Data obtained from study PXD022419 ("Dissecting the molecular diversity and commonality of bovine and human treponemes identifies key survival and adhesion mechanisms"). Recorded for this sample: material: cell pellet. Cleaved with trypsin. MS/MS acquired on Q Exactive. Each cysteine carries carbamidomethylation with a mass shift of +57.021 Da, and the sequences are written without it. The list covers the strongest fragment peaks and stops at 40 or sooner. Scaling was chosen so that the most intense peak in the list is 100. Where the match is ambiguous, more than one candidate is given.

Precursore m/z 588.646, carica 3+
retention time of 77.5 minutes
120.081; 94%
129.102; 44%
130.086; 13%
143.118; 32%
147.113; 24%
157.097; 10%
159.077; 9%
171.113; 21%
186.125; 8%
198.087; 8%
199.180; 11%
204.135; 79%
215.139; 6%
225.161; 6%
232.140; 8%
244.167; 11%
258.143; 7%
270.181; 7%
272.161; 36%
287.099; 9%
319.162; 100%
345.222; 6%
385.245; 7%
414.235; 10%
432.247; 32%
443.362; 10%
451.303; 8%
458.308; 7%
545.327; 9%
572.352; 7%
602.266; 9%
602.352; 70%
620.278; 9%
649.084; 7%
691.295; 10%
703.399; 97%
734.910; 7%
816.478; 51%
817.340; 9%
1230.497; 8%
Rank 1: VGGGDSFASGIITGLLDGK (confidence 99%)
Formula: C77H126N20O27; Calculated monoisotopic mass: 1762.9101 Da; Intensity explained: 87%; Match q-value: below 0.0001; Order not fixed by the main ion series: V1-G2, G3-A8, S9-I11
Matched peaks:
120.081	imm. F
129.102	a2
130.086	y1-NH3
143.118	internal GI-CO
147.113	y1
157.097	b2
159.077	internal AS
171.113	internal GI
186.125	a3
204.135	y2
215.139	internal IT
258.143	internal SGI
272.161	internal ITG
287.099	internal GGGD
319.162	y3
385.245	internal GIIT
414.235	y4-H2O
432.247	y4
545.327	y5
602.266	b7-H2O
602.352	y6
691.295	b8
703.399	y7
816.478	y8
817.340	b10-H2O